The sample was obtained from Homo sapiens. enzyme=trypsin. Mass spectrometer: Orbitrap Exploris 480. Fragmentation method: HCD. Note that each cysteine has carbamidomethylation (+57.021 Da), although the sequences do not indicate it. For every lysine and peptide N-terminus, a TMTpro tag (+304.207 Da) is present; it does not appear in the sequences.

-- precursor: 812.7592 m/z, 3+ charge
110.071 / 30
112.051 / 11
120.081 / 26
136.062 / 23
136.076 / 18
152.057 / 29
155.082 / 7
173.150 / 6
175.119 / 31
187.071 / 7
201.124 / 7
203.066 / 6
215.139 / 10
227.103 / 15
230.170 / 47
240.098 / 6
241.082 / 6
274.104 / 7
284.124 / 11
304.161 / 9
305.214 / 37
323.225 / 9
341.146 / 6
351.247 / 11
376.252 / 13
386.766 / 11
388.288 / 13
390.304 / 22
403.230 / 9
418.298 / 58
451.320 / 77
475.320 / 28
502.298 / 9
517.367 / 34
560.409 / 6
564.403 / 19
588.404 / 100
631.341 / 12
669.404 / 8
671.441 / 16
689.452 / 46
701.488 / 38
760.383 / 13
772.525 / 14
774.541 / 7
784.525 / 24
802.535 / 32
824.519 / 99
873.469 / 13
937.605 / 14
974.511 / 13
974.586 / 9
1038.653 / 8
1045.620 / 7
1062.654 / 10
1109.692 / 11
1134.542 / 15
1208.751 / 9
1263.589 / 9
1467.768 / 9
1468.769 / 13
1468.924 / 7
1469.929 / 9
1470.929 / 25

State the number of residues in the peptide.
It has 19 residues.

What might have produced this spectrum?
AVLLASDAQECTLEEVVER
Estimated confidence: 0.99

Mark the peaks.
- 175.119: y1
- 304.161: y2
- 403.230: y3
- 502.298: y4
- 631.341: y5
- 760.383: y6
- 873.469: y7
- 974.511: y8
- 1134.542: y9
- 1263.589: y10
- 376.252: b1
- 475.320: b2
- 588.404: b3
- 701.488: b4
- 772.525: b5
- 974.586: b7
- 1045.620: b8
- 560.409: a3
- 274.104: internal ASD
- 305.214: whole tag
Likely interfering peptide: IVATLPYIK (2+, m/z 813.53): y1 451.320, b2 517.367, y2 564.403, b4 689.452, b5 802.535, y4 824.519, y5 937.605, y6 1038.653, b7 1062.654, y7 1109.692, y8 1208.751